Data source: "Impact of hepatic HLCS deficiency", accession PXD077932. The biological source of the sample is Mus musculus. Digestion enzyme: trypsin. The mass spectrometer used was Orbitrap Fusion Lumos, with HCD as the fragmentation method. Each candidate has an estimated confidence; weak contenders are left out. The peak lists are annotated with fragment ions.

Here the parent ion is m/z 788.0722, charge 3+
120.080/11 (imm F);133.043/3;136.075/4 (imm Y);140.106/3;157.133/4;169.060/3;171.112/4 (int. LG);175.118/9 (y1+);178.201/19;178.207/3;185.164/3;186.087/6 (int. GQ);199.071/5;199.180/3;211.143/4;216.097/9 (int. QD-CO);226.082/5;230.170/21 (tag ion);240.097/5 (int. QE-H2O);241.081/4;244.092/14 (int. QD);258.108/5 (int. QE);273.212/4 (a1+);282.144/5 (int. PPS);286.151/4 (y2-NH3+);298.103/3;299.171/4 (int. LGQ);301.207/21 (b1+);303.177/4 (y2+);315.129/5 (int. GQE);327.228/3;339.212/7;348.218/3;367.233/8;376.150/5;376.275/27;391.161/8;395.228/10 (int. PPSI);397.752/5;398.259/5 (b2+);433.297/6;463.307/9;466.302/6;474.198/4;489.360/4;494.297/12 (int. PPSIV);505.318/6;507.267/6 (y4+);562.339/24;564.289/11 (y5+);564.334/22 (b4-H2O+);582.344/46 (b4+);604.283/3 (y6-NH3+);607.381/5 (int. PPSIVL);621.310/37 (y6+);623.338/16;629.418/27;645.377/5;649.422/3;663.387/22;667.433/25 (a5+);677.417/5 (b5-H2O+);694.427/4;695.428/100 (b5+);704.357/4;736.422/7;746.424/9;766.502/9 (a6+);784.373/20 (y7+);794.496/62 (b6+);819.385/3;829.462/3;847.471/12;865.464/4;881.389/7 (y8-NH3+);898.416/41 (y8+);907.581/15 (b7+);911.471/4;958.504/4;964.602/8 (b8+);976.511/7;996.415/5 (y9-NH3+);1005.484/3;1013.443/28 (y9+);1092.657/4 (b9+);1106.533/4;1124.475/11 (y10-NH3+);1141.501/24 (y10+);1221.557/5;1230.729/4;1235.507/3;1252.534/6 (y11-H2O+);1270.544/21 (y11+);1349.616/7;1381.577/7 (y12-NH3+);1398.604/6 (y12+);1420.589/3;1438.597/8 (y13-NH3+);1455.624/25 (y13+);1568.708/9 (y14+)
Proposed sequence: (+229.16)-APPSIVLGQEQDNYGGGFQR - 99%
Modified residues: a TMT 6/10/11-plex tag on the N-terminus; Elemental formula: C101[13C]4H161N28[15N]O33; Theoretical neutral mass: 2361.1916 Da; Error: +1.3 ppm; Bond coverage: 17 of 19; Species: Mus musculus